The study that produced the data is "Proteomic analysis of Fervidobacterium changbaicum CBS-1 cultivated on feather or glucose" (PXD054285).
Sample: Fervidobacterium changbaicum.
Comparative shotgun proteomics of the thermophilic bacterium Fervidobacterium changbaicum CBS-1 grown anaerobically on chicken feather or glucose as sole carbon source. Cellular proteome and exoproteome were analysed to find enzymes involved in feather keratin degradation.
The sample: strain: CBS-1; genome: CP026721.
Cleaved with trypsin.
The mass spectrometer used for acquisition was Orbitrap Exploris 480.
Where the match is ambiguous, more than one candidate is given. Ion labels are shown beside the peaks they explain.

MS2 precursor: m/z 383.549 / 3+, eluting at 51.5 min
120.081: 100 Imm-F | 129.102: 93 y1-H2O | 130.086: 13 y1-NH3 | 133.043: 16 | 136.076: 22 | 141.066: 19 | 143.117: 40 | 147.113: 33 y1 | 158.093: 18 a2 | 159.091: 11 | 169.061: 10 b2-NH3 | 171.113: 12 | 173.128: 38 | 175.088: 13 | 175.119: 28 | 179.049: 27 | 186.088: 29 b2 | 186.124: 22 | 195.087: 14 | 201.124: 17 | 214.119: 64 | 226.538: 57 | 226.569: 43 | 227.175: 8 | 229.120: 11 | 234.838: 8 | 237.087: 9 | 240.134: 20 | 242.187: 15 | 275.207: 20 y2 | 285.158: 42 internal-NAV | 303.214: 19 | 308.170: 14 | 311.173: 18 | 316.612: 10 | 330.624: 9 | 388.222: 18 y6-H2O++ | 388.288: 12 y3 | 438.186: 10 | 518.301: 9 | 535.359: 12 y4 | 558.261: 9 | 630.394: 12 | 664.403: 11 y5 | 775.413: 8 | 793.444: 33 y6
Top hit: ANAVEEFLKK (0.99)
Modified residues: none; Protein: Probable butyrate kinase (buk, A0ABX5QPS0); Protein's organism: Fervidobacterium changbaicum; Neutral mass: 1147.625 Da; Order not shown by the fragments: A1-N2, A3-V4